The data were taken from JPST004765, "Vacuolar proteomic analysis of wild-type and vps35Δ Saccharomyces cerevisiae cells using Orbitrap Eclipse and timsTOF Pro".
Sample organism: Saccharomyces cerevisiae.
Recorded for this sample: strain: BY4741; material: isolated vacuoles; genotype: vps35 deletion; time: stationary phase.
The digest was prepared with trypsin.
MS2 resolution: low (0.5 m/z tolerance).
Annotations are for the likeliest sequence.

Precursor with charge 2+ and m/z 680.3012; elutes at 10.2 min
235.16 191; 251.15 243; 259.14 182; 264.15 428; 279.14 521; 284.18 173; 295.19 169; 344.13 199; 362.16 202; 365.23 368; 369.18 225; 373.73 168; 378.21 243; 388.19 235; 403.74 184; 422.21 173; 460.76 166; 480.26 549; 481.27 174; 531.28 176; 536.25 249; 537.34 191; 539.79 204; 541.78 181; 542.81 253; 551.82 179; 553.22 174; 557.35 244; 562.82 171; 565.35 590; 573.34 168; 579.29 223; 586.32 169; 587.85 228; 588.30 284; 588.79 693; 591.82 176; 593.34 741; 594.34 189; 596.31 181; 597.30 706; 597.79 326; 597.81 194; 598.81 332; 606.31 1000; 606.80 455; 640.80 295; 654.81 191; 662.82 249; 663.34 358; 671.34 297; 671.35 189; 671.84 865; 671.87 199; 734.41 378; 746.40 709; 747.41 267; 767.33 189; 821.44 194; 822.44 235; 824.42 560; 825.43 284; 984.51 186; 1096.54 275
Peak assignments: 264.15 y2, 378.21 y3, 536.25 y5, 767.33 y8, 365.23 b3, 480.26 b4, 593.34 b5, 824.42 b8, 1096.54 b11, 565.35 a5, 671.34 parent-H2O++, 481.27 b4 isotope, 594.34 b5 isotope, 825.43 b8 isotope
Best hit: HQVDLSGSGTNNM
Estimated probability: 99%
Mods: none; Chemical formula: C53H86N18O22S; Explained intensity: 26%; Bond coverage: 6 of 12; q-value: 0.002; From protein: GTP-binding protein YPT32/YPT11 (YPT32, P51996); Protein positions: 181-193; Peptide ends: one end was not made by the enzyme; Residues the ladder does not order: H1-V3, S6-S8, G9-T10, N12-M13